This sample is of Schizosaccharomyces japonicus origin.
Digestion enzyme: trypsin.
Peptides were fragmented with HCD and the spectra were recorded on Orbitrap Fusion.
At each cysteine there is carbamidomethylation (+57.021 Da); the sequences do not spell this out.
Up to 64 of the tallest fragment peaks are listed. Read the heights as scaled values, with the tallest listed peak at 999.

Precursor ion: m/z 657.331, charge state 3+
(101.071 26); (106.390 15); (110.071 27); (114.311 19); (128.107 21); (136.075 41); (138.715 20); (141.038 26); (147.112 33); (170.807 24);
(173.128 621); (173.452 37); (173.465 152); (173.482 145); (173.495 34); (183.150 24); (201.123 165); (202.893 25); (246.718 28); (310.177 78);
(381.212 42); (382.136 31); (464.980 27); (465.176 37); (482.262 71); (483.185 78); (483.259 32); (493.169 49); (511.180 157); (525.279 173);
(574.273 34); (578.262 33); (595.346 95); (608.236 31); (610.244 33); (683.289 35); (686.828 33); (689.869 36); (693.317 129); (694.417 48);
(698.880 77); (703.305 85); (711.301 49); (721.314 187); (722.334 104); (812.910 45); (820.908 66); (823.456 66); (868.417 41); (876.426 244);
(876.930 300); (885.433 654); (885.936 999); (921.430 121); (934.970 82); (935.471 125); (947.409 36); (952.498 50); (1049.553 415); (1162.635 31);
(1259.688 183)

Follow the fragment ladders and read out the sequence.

The neutral mass is 1968.971 Da for the 3+ precursor at m/z 657.331.

y ladder from the C-terminus, baseline water + proton = 19.018:
y1 147.112: +128.094 = K
y2 310.177: +163.065 = Y
y3 381.212: +71.035 = A
y4 482.262: +101.050 = T
y5 595.346: +113.084 = L/I
y6 694.417: +99.071 = V
y7 823.456: +129.039 = E
y8 952.498: +129.042 = E
y9 1049.553: +97.055 = P
y10 1162.635: +113.082 = L/I
y11 1259.688: +97.053 = P
MH+ - last y ion: 710.29 = a gap, left open

For the b series, read from the N-terminus and start from a proton (1.007):
b2 201.123: +200.116 = a gap that could be L/I + S, or T + V
b? 711.301: +510.178 = a gap, left open
b? 921.430: +210.129 = a gap that could be L/I + P

That gives <gap 200.116><gap 510.178>PLPEEVLTAYK; these steps do not settle the rest. L is written for L/I.

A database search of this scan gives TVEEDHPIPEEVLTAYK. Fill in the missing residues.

200.116: TV, 200.116 by calculation
510.178: EEDH, 510.171 by calculation
Whole peptide: calculated 1968.968 Da, measured 1968.971.

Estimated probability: 0.99
Peak annotations: y1 at 147.112, y2 at 310.177, y3 at 381.212, y4 at 482.262, y5 at 595.346, y6 at 694.417, y7 at 823.456, y8 at 952.498, y9 at 1049.553, y9++ at 525.279, y10 at 1162.635, y11 at 1259.688, y12++ at 698.880, y14++ at 820.908, y15++ at 885.433, y16++ at 934.970, b2 at 201.123, b6 at 711.301, b8 at 921.430, b10++ at 574.273, y8-NH3 at 935.471, y12-H2O++ at 689.869, y15-H2O++ at 876.426, y15-NH3++ at 876.930, a2 at 173.128, int. EDH at 382.136, int. EEDH at 511.180, immonium H at 110.071, immonium Y at 136.075, y15++ 13C at 885.936